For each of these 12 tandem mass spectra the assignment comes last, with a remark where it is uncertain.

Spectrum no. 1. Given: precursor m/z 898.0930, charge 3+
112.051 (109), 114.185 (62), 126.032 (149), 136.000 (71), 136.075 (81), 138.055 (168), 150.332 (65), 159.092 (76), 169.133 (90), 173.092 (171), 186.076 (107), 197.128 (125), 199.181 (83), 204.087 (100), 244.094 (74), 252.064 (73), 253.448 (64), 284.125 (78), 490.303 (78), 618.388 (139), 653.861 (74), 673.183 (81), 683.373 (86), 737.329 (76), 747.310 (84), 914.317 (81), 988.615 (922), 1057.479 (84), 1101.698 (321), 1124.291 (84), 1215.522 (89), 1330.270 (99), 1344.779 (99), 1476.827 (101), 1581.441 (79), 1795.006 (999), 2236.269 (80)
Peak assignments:
m/z 618.39: y5
m/z 914.32: b8
m/z 988.62: y9
m/z 1101.70: y10
m/z 1344.78: y12
Shortlist:
- RS(+79.97)SASSEESGSAMNELGSLLTTLRK via the M+1 peak | 15%
- RSS(+79.97)ASSEESGSAMNELGSLLTTLRK via the M+1 peak | 15%
- RSSAS(+79.97)SEESGSAMNELGSLLTTLRK via the M+1 peak | 15%
- RSSASS(+79.97)EESGSAMNELGSLLTTLRK via the M+1 peak | 10%

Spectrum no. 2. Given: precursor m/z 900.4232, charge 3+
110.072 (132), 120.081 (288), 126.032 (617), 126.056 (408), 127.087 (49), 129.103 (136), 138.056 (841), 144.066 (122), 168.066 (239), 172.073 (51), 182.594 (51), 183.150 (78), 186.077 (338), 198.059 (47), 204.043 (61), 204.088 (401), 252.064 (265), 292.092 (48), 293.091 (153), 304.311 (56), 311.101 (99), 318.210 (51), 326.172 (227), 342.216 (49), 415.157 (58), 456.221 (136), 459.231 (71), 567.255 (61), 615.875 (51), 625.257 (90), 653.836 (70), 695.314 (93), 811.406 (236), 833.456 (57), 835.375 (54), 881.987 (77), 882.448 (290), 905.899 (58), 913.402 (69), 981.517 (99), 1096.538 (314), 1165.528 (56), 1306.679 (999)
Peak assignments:
m/z 110.07: immonium H
m/z 120.08: immonium F
m/z 129.10: y1-H2O
m/z 326.17: int. PID
m/z 415.16: b4
m/z 456.22: y4
m/z 567.26: y5-NH3
m/z 625.26: b6-NH3
m/z 653.84: y12++
m/z 695.31: y6-NH3
m/z 811.41: y7
m/z 882.45: y8
m/z 981.52: y9
m/z 1096.54: y10
m/z 1306.68: y12
Shortlist:
- DGNQQVTTEDGFTPIDVAVQQGHDK | 90%

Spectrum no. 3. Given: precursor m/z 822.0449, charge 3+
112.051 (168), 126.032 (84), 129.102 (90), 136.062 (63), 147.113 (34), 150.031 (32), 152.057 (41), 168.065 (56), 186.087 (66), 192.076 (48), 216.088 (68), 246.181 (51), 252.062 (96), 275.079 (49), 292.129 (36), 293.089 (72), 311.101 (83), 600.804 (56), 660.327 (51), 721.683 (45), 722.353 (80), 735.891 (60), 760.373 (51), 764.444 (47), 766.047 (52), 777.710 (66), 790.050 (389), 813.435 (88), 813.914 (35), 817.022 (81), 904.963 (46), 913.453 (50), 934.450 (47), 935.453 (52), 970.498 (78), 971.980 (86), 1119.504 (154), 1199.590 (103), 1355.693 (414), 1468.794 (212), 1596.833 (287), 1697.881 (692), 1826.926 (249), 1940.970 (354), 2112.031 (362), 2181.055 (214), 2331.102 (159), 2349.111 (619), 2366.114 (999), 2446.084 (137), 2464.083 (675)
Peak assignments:
m/z 186.09: b2
m/z 660.33: y5
m/z 904.96: y16-NH3++
m/z 970.50: y17++
m/z 1199.59: y11
m/z 1355.69: y12
m/z 1468.79: y13
m/z 1596.83: y14
m/z 1697.88: y15
Shortlist:
- ANS(+79.97)GNNQTQLRPNAGSLGQNWR via the M+1 peak | 35%
- ANS(+79.97)GN(+0.98)NQTQLRPNAGSLGQNWR | 30%

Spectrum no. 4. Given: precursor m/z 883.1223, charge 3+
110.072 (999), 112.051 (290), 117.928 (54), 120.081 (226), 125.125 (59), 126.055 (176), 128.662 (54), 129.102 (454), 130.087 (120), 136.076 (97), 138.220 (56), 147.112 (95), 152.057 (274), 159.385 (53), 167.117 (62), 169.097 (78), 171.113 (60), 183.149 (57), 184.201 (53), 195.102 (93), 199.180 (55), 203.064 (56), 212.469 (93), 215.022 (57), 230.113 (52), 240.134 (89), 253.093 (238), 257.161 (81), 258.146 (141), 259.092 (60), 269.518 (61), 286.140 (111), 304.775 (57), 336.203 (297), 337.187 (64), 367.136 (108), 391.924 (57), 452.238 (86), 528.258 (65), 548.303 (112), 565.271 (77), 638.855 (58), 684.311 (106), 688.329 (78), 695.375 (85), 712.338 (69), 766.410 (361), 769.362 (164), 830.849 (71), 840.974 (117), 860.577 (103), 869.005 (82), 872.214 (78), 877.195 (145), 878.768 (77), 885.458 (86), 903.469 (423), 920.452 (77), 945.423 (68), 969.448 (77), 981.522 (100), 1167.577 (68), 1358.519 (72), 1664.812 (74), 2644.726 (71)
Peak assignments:
m/z 110.07: immonium H
m/z 120.08: immonium F
m/z 129.10: y1-H2O
m/z 130.09: y1-NH3
m/z 147.11: y1
m/z 171.11: int. GI
m/z 230.11: int. TQ
m/z 253.09: int. HD
m/z 257.16: y2-H2O
m/z 258.15: y2-NH3
m/z 286.14: int. VEG
m/z 336.20: b3
m/z 367.14: int. HDN
m/z 452.24: y8++
m/z 548.30: y5
m/z 565.27: b5
m/z 695.38: y6
m/z 712.34: b6
m/z 766.41: y7
m/z 769.36: b7
m/z 885.46: y8-H2O
m/z 903.47: y8
m/z 981.52: b9
m/z 1167.58: b11
m/z 1664.81: y15
Shortlist:
- VVHDNFGIVEGLM(+15.99)TTIHAFTATQK via the M+2 peak | 90%

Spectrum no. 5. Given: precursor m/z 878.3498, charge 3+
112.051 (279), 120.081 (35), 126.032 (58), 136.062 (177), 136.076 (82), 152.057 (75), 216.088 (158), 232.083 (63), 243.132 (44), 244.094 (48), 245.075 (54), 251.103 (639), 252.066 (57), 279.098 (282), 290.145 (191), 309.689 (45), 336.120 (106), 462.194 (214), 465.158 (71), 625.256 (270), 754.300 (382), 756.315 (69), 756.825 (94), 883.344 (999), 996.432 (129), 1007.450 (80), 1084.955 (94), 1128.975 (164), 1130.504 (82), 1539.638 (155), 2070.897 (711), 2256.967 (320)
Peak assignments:
m/z 120.08: immonium F
m/z 136.08: immonium Y
m/z 243.13: int. IE
m/z 244.09: int. GEG
m/z 245.08: int. ED
m/z 251.10: a2
m/z 279.10: b2
m/z 290.15: y2
m/z 336.12: b3
m/z 462.19: y4
m/z 465.16: b4
m/z 625.26: y5
m/z 754.30: y6
m/z 883.34: y7
m/z 996.43: y8
m/z 1007.45: y17-H3PO4++
m/z 1084.96: y18++
m/z 1128.98: y20-H3PO4++
m/z 1539.64: b14-H3PO4
m/z 2070.90: y18-H3PO4
m/z 2256.97: y20-H3PO4
Shortlist:
- DYGEGPQFKEDGS(+79.97)FIEEYGDDR | 90%

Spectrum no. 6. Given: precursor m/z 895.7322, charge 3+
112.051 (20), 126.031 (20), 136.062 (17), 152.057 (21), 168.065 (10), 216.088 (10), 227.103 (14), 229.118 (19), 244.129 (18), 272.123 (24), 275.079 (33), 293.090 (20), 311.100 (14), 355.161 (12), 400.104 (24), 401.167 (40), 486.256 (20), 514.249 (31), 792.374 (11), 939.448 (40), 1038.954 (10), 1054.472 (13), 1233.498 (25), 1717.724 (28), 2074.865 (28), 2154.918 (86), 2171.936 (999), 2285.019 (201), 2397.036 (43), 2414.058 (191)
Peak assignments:
m/z 227.10: int. PE
m/z 229.12: int. VE
m/z 244.13: a3
m/z 272.12: b3
m/z 401.17: b4
m/z 486.26: a5
m/z 514.25: b5
m/z 792.37: y6
m/z 939.45: y7
m/z 1054.47: y8
m/z 1717.72: y13
m/z 2074.87: y16
m/z 2154.92: b18
m/z 2171.94: y17
m/z 2285.02: y18
m/z 2397.04: b20
m/z 2414.06: y19
Shortlist:
- N(+0.98)GVELPEIDRDDNYDFNFQNNR | 85%

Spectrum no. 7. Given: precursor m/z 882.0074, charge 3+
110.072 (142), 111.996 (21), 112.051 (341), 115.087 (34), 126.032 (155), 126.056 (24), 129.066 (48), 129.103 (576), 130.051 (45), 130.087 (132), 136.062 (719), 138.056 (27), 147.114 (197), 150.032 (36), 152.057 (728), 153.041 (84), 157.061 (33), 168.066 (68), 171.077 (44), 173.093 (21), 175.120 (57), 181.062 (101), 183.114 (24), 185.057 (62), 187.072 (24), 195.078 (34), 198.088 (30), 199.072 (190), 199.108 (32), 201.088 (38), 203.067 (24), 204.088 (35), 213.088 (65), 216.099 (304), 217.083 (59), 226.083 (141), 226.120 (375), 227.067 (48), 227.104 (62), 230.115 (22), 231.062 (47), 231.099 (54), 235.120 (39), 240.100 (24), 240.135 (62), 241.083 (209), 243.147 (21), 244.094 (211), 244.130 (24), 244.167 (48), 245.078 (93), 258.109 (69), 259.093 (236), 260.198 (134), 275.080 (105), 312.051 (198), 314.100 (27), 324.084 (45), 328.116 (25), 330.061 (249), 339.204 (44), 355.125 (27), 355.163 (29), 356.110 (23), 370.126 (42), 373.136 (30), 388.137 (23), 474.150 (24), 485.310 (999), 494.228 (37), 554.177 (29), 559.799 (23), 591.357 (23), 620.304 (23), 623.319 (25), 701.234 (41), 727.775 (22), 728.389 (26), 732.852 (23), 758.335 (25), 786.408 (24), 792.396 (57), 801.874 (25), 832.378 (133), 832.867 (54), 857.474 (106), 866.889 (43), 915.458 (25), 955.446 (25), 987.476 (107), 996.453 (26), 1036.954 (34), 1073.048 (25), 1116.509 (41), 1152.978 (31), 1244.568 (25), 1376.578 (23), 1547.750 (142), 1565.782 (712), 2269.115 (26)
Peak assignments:
m/z 129.10: y1-H2O
m/z 130.09: y1-NH3
m/z 147.11: y1
m/z 216.10: a2
m/z 226.08: b2-H2O
m/z 227.07: b2-NH3
m/z 244.09: b2
m/z 260.20: y2
m/z 339.20: int. PQI
m/z 370.13: int. EEE-H2O
m/z 388.14: int. EEE
m/z 474.15: b4
m/z 485.31: y4
m/z 987.48: y8
m/z 1116.51: y9
m/z 1244.57: y10
Shortlist:
- NEDDT(+79.97)EEEDKNQEEEEDPQIK via the M+1 peak | 70%
- NEDDT(+79.97)EEEDKN(+0.98)QEEEEDPQIK | 15%

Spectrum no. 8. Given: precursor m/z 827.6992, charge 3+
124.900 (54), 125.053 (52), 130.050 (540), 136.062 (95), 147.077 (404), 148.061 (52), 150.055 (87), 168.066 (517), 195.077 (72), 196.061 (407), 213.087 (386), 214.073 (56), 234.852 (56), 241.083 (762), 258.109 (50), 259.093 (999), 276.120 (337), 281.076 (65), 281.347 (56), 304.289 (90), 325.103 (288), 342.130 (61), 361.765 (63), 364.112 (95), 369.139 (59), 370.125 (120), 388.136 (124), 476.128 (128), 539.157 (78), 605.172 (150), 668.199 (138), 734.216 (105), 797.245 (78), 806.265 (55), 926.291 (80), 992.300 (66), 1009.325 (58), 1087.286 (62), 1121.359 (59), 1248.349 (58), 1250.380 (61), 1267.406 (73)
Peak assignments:
m/z 241.08: b2-H2O
m/z 259.09: b2
m/z 370.13: b3-H2O
m/z 388.14: b3
Shortlist:
- EEEEETQENEIESKEDKEQK via the M+1 peak | 45%

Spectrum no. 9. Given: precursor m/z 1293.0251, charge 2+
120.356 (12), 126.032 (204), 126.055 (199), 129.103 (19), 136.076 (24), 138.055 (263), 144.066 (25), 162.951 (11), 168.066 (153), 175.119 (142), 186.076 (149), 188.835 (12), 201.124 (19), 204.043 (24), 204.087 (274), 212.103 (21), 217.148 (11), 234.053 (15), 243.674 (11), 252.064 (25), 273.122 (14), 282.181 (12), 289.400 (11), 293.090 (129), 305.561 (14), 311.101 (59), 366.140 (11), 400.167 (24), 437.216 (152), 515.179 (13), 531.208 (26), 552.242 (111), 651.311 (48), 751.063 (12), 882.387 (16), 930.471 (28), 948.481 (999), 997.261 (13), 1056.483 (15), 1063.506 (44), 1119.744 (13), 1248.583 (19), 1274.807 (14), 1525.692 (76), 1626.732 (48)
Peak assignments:
m/z 136.08: immonium Y
m/z 175.12: y1
m/z 201.12: int. SL
m/z 212.10: b3-H3PO4
m/z 273.12: y2-NH3
m/z 400.17: b5-H3PO4
m/z 437.22: y3
m/z 531.21: b6-H3PO4
m/z 552.24: y4
m/z 651.31: y5
m/z 930.47: y8-H2O
m/z 948.48: y8
m/z 1063.51: y9
m/z 1248.58: y11
m/z 1525.69: y14
m/z 1626.73: y15
Shortlist:
- AAS(+79.97)MGMGSGQTGGYNADPSLVDFDR via the M+1 peak | 70%
- AASMGMGS(+79.97)GQTGGYNADPSLVDFDR via the M+1 peak | 25%

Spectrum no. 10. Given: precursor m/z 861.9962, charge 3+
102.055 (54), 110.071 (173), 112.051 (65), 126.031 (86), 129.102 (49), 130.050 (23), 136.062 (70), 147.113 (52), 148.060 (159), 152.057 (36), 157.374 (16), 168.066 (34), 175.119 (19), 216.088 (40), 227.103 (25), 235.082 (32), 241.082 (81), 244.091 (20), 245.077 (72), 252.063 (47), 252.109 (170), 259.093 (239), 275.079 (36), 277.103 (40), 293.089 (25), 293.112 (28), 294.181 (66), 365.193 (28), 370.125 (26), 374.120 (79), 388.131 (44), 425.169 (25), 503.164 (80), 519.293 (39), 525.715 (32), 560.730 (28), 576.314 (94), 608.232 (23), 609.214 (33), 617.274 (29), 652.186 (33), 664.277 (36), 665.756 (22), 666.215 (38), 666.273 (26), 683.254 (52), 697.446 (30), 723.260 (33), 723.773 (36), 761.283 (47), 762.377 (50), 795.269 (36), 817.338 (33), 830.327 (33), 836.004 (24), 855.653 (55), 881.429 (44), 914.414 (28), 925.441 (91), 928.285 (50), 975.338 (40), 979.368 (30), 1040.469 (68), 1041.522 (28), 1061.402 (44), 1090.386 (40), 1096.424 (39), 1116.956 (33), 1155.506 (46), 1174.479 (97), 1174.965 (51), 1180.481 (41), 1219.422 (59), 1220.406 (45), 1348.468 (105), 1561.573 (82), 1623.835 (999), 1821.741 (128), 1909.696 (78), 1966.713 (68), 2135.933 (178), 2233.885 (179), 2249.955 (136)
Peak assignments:
m/z 102.06: immonium E
m/z 110.07: immonium H
m/z 129.10: y1-H2O
m/z 147.11: y1
m/z 235.08: b2-NH3
m/z 244.09: int. GEG
m/z 252.11: b2
m/z 294.18: y2
m/z 365.19: b3
m/z 519.29: y4
m/z 525.72: b9-H3PO4++
m/z 576.31: y5
m/z 609.21: b10-H3PO4++
m/z 665.76: b11-H3PO4++
m/z 762.38: y7
m/z 855.65: p-H2O+++
m/z 925.44: y8
m/z 1040.47: y9
m/z 1174.48: y20-H3PO4++
m/z 1821.74: y15
m/z 1909.70: b16-H3PO4
m/z 1966.71: b17-H3PO4
m/z 2233.89: y19-H3PO4
Shortlist:
- HNLS(+79.97)DDDRDS(+79.97)LDDYGEGPQFK via the M+1 peak | 99%

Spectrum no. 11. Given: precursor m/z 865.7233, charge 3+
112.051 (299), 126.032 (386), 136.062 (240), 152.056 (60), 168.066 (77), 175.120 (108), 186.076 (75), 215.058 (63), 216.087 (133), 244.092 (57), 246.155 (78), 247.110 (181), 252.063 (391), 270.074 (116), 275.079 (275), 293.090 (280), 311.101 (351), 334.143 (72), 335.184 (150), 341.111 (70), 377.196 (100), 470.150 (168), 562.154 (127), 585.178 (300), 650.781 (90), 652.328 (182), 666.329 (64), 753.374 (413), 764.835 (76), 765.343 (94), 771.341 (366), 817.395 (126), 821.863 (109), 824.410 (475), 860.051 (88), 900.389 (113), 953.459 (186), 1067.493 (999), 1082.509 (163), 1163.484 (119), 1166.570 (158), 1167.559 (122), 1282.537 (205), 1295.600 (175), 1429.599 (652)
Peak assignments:
m/z 175.12: y1
m/z 244.09: int. NE
m/z 246.16: y2
m/z 335.18: b3-H3PO4
m/z 377.20: y3
m/z 650.78: b11++
m/z 652.33: y5
m/z 753.37: y6
m/z 764.84: b13++
m/z 765.34: b13++ isotope
m/z 821.86: b14++
m/z 824.41: y7
m/z 860.05: p-NH3+++
m/z 953.46: y8
m/z 1067.49: y9
m/z 1166.57: y10
m/z 1282.54: b11-H2O
m/z 1295.60: y11
m/z 1429.60: b12
Shortlist:
- KHS(+79.97)PPTEINSEQ(+0.98)VNEATFQMAR | 80%
- KHS(+79.97)PPTEIN(+0.98)SEQVNEATFQMAR | 10%

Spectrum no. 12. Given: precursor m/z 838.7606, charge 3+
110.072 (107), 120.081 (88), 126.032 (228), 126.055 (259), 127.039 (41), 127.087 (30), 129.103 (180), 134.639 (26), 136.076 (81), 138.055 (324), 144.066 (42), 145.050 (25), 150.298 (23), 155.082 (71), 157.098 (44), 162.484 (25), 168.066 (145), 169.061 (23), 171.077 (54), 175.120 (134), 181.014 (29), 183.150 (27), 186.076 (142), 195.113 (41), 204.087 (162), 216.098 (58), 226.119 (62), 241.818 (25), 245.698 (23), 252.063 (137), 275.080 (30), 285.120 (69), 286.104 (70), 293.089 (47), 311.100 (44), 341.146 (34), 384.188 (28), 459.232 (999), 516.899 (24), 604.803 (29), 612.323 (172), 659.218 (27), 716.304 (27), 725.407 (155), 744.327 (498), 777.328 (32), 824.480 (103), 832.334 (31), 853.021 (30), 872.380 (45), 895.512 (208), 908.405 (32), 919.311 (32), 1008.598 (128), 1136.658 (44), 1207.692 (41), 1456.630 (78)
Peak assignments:
m/z 110.07: immonium H
m/z 175.12: y1
m/z 216.10: b2
m/z 285.12: b3-H3PO4
m/z 384.19: b4-H3PO4
m/z 604.80: b13-H3PO4++
m/z 612.32: y6
m/z 725.41: y7
m/z 824.48: y8
m/z 895.51: y9
m/z 1008.60: y10
m/z 1136.66: y11
m/z 1207.69: y12
Shortlist:
- SQS(+79.97)VSGKPNAAQAAQLAVLASHAAR via the M+1 peak | 50%
- SQSVS(+79.97)GKPNAAQAAQLAVLASHAAR via the M+1 peak | 40%

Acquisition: Sample source (organism): Exaiptasia diaphana. The protein sample was treated with trypsin for digestion. The peak lists were processed by MaxQuant, which moves fragments of known charge to their 1+ m/z.